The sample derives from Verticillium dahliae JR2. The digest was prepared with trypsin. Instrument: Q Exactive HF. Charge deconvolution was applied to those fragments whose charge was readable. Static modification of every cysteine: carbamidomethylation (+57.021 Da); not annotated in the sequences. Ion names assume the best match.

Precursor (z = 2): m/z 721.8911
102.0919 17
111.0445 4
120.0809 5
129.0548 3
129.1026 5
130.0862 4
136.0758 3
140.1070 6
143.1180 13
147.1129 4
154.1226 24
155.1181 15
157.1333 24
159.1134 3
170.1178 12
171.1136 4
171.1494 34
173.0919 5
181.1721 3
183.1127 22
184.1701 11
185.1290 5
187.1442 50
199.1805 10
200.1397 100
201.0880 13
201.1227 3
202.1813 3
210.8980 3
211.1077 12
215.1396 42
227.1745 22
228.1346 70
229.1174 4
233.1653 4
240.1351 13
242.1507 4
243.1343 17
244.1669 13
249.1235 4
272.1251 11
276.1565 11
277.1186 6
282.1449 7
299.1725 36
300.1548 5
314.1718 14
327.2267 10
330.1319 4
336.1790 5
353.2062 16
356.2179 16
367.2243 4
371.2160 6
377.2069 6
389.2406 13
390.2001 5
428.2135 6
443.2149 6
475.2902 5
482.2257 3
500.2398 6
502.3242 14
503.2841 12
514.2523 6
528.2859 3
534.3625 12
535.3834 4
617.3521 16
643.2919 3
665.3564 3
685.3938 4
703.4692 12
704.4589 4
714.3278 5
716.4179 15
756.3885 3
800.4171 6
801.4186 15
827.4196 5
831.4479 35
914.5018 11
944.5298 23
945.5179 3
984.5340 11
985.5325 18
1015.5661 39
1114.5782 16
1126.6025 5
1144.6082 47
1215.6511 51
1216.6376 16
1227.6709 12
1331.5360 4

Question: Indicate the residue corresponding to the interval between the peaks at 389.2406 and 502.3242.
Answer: The peaks are 113.0836 apart, matching leucine or isoleucine (L/I) with residue mass 113.0841.

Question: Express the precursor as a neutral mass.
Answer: 1441.768 Da, found by subtracting 1.00728 from the m/z and multiplying the difference by 2.

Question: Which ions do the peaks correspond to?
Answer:
- y1, 147.1129
- y2, 276.1565
- y3, 389.2406
- y4, 502.3242
- y5, 617.3521
- y6, 716.4179
- y7, 831.4479
- y8, 944.5298
- y9, 1015.5661
- y10, 1144.6082
- y11, 1215.6511
- b2, 228.1346
- b3, 299.1725
- b4, 428.2135
- y1-H2O, 129.1026
- y1-NH3, 130.0862
- y10-H2O, 1126.6025
- b2-NH3, 211.1077
- b3-NH3, 282.1449
- b5-NH3, 482.2257
- a2, 200.1397
- internal LA-CO, 157.1333
- internal AE-CO, 173.0919
- internal LA, 185.1290
- internal IL-CO, 199.1805
- internal AE, 201.0880
- internal LD-CO, 201.1227
- internal LE-CO, 215.1396
- internal IL, 227.1745
- internal LD, 229.1174
- internal LE, 243.1343
- internal AEA, 272.1251
- internal ALD, 300.1548
- internal LAE, 314.1718
- internal DVD, 330.1319
- internal ILE, 356.2179
- internal LDVD, 443.2149

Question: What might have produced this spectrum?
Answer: {"NLAEALDVDILEK": "very strong, 99%"}

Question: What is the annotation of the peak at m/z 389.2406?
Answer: That's y3 at m/z 389.2406, in other words the last 3 residues (LEK), charge 1+.

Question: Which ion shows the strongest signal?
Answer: m/z: 200.1397 | Ion: a2 | Description: the first 2 residues (NL), charge 1+, minus CO

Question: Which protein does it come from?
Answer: Tyrosine--tRNA ligase (VDGE_07692, A0A444S4S3), residues 16 to 28; the same sequence is also encoded elsewhere (other genes: 1).

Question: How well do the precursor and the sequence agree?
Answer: Expected m/z 721.8905; deviation +0.8 ppm.